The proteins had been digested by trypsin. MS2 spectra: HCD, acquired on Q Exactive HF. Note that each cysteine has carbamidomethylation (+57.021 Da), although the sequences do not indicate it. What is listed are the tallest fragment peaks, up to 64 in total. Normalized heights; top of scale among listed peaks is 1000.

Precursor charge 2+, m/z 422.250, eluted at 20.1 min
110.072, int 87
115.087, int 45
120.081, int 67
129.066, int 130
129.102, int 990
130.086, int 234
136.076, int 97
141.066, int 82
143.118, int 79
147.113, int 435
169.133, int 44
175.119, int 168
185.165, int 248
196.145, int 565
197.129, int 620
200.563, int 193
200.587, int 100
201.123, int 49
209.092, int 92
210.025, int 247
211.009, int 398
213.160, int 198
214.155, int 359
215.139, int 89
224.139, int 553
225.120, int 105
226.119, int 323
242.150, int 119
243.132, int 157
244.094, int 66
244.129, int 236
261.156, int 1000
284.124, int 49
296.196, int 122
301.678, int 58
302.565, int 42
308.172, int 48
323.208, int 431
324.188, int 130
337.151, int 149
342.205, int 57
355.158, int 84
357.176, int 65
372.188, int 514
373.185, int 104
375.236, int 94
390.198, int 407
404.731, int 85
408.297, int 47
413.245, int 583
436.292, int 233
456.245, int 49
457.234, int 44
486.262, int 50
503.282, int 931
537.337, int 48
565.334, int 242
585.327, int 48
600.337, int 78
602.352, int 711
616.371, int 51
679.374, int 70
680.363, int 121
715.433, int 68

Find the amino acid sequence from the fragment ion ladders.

The 2+ precursor ion, m/z 422.250, has neutral mass 842.485 Da.

y series read C-terminus first; origin at water plus a proton (19.018):
y1 147.113: +128.095 = K
y2 261.156: +114.043 = N
y3 390.198: +129.042 = E
y4 503.282: +113.084 = L/I
y5 602.352: +99.070 = V
y6 715.433: +113.081 = L/I
End of the y ladder to MH+: 128.06 = Q

The match is QLVLENK (calculated mass 842.486 Da). Caveat: nothing in these steps tells L from I.

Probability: 0.99
Peak labels: 147.113 -> y1, 261.156 -> y2, 390.198 -> y3, 503.282 -> y4, 602.352 -> y5, 301.678 -> y5^2, 715.433 -> y6, 242.150 -> b2, 129.102 -> y1-18, 130.086 -> y1-17, 244.129 -> y2-17, 372.188 -> y3-18, 585.327 -> y5-17, 224.139 -> b2-18, 225.120 -> b2-17, 323.208 -> b3-18, 324.188 -> b3-17, 436.292 -> b4-18, 565.334 -> b5-18, 679.374 -> b6-18, 680.363 -> b6-17, 214.155 -> a2, 413.245 -> parent-18^2, 185.165 -> int. LV-28, 213.160 -> int. LV, 215.139 -> int. LE-28, 243.132 -> int. LE, 244.094 -> int. EN, 342.205 -> int. VLE, 357.176 -> int. LEN, 456.245 -> int. VLEN